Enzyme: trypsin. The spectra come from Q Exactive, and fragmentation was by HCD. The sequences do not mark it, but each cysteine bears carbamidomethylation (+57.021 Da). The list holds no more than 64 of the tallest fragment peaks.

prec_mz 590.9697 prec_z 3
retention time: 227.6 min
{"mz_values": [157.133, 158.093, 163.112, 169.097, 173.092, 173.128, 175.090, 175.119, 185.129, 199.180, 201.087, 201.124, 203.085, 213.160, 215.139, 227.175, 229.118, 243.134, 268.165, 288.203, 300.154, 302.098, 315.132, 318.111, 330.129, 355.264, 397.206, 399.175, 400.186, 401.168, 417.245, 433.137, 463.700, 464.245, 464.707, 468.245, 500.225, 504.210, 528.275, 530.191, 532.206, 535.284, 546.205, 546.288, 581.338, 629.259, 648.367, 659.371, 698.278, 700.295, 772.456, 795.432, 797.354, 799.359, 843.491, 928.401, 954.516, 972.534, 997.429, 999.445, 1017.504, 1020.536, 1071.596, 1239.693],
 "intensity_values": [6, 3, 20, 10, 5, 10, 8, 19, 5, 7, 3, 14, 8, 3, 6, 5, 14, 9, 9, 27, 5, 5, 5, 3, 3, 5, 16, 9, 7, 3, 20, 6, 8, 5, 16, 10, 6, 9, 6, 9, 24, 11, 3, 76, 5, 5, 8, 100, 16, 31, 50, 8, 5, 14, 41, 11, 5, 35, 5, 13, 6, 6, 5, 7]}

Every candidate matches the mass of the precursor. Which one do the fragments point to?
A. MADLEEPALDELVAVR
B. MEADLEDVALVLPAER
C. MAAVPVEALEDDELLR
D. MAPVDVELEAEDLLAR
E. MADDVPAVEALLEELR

E
Matches among the b and y ions: 3 for A, 1 for B, 3 for C, 2 for D and 19 for E.

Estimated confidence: confident
Peak labels:
157.133,int. AL-CO
158.093,y1-NH3
169.097,int. PA
173.092,int. EA-CO
175.090,a2
175.119,y1
185.129,int. AL
199.180,int. LL-CO
201.087,int. EA
201.124,int. VE-CO
203.085,b2
215.139,int. LE-CO
227.175,int. LL
229.118,int. VE
243.134,int. LE
268.165,int. VPA
288.203,y2
300.154,int. AVE
302.098,int. ADD
318.111,b3
330.129,int. DDV
397.206,int. PAVE
401.168,int. ADDV
417.245,y3
433.137,b4
468.245,int. PAVEA
504.210,a5
528.275,y4-H2O
532.206,b5
546.288,y4
629.259,b6
659.371,y5
700.295,b7
772.456,y6
799.359,b8
843.491,y7
928.401,b9
954.516,y8-H2O
972.534,y8
999.445,b10
1071.596,y9
1239.693,y11